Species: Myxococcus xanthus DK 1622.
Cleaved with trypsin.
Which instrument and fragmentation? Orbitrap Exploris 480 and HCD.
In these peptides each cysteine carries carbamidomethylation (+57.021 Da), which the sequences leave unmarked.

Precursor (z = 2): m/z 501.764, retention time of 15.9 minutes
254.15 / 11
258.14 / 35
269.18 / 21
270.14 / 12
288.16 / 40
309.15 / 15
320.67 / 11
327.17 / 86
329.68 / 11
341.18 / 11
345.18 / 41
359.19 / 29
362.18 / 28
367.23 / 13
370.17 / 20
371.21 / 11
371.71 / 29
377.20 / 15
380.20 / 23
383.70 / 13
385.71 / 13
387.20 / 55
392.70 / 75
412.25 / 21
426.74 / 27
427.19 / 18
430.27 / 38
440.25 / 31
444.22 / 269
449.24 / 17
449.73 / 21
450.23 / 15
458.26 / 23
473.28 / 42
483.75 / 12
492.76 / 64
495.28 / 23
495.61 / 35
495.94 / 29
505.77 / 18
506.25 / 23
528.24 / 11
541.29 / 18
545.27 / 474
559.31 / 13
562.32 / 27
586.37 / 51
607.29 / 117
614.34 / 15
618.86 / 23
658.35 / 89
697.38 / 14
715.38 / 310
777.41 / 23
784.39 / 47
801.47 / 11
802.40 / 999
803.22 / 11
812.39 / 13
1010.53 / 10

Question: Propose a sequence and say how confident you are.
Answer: SLSGLTGPDR
Confidence: very strong
Other candidates: none found

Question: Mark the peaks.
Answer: 258.14 -> int LSG | 270.14 -> b3-H2O | 288.16 -> b3 | 320.67 -> y6-H2O^2+ | 327.17 -> b4-H2O | 329.68 -> y6^2+ | 345.18 -> b4 | 359.19 -> int SGLT | 370.17 -> y3-NH3 | 387.20 -> y3 | 392.70 -> y8-H2O^2+ | 427.19 -> y4-NH3 | 430.27 -> a5 | 440.25 -> b5-H2O | 444.22 -> y4 | 449.24 -> y9-H2O^2+ | 449.73 -> y9-NH3^2+ | 458.26 -> b5 | 492.76 -> p-H2O^2+ | 528.24 -> y5-NH3 | 545.27 -> y5 | 559.31 -> b6 | 658.35 -> y6 | 715.38 -> y7 | 784.39 -> y8-H2O | 802.40 -> y8

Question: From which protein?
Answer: Uncharacterized protein (MXAN_2457, Q1D9J3), residues 28 to 37.

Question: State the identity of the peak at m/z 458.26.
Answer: m/z 458.26 is identified as b5, representing the first 5 residues (SLSGL), charge 1+.

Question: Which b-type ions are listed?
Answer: b3, b4, b5 and b6.

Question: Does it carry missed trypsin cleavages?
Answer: Zero missed sites.